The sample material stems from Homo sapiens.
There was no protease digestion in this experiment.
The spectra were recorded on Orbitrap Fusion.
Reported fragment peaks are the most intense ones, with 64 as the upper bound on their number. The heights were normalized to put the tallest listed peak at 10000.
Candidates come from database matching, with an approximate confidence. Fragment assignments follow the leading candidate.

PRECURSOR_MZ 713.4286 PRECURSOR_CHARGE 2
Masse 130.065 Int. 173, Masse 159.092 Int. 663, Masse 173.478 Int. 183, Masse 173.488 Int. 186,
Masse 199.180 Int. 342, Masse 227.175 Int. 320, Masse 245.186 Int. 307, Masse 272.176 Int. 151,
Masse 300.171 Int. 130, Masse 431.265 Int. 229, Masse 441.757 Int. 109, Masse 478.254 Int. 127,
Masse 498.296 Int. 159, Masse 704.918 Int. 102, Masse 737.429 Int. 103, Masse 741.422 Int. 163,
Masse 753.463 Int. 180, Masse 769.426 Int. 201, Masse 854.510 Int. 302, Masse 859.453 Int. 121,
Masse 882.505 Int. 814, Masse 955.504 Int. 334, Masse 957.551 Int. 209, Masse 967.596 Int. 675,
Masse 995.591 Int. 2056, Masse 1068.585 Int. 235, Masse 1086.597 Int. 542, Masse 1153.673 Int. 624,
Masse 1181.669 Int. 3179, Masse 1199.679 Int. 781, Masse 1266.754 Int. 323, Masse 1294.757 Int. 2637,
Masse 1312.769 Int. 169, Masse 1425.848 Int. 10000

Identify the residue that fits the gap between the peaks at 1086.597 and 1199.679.
Difference 113.082, in line with leucine or isoleucine (L/I) (residue mass 113.084).

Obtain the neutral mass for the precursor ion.
1424.843 Da, where the mass equals 2 times (m/z − 1.00728).

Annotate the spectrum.
m/z 245.186: y2
m/z 431.265: y3
m/z 957.551: y7
m/z 1086.597: y8
m/z 1199.679: y9
m/z 1312.769: y10
m/z 227.175: b2
m/z 753.463: b6
m/z 882.505: b7
m/z 441.757: b7 2+
m/z 995.591: b8
m/z 498.296: b8 2+
m/z 1181.669: b9
m/z 1294.757: b10
m/z 1068.585: y8-H2O
m/z 199.180: a2
m/z 854.510: a7
m/z 967.596: a8
m/z 1153.673: a9
m/z 1266.754: a10
m/z 704.918: precursor-NH3 2+
m/z 1425.848: precursor
m/z 272.176: int(IW-CO)
m/z 300.171: int(IW)
m/z 159.092: immonium W

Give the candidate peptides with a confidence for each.
LLLEQREIWLL
Confidence: 0.99

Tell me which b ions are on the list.
b2, b6, b7, b8, b9 and b10.

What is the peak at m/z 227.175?
The peak at m/z 227.175 belongs to b2, i.e. the first 2 residues (LL), charge 1+.